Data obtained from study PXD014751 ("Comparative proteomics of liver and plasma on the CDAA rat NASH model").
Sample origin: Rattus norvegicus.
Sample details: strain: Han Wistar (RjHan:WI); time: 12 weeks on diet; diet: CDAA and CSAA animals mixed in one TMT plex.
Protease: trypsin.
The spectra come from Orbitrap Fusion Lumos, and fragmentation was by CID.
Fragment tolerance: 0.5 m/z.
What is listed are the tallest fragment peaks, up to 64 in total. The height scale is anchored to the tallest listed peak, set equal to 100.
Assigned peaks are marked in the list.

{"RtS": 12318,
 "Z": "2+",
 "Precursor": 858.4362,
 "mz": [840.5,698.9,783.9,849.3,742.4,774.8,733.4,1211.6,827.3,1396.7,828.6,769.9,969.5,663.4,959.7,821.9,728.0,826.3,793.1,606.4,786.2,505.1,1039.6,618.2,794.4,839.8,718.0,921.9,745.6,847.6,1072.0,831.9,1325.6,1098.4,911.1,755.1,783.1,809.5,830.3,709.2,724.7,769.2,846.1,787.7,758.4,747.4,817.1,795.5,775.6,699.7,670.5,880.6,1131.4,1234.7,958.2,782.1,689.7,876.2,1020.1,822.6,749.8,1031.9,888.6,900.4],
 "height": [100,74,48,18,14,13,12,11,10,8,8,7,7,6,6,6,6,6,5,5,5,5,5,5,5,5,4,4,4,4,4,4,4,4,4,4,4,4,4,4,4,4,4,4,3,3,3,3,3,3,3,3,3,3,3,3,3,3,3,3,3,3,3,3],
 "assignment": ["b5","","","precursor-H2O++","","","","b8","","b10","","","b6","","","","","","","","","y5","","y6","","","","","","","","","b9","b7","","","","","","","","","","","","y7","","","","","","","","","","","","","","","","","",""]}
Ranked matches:
* [TMT6plex]-FYQTAEELNASTL | 0.99
Mods: a TMT 6/10/11-plex tag on the N-terminus
Chemical formula: C74[13C]4H119N16[15N]O26
Backbone bonds with an ion: 6 of 12
Protein's organism: Rattus norvegicus
Neutral mass: 1714.858 Da
Termini: one end was not made by the enzyme
Residues the ladder does not order: F1-A5, S11-L13